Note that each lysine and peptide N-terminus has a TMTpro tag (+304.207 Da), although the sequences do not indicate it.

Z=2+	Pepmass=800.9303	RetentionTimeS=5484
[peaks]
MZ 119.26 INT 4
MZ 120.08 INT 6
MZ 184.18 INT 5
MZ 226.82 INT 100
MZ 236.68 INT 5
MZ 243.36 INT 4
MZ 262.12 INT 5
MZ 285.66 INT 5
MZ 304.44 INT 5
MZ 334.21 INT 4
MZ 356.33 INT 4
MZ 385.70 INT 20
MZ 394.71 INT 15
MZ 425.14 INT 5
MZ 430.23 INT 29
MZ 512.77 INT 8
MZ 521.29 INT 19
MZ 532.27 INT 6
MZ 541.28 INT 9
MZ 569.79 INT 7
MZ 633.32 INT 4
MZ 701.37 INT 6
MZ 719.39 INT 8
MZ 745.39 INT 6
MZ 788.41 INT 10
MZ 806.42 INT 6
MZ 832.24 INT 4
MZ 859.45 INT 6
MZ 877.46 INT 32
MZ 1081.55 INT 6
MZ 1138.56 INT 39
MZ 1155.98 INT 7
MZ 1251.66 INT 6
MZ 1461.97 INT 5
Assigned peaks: 521.29 b2 +TD | 719.39 b4 +PT | 806.42 b5 +S | 877.46 b6 +A | 1081.55 b8 +FG | 1138.56 b9 +G | 1251.66 b10 +I | 701.37 b4-H2O | 788.41 b5-H2O | 859.45 b6-H2O | 262.12 FGG internal | 120.08 imm(F)
Best candidate: TDPTSAFGGIIAF, firm
Molecular formula: C68[13C]7H114N14[15N]2O22
Precursor mass error: -0.5 ppm
Cleavages seen: 7 of 12
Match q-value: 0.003

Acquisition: The enzyme used for digestion was trypsin. Data were collected on Orbitrap Fusion Lumos.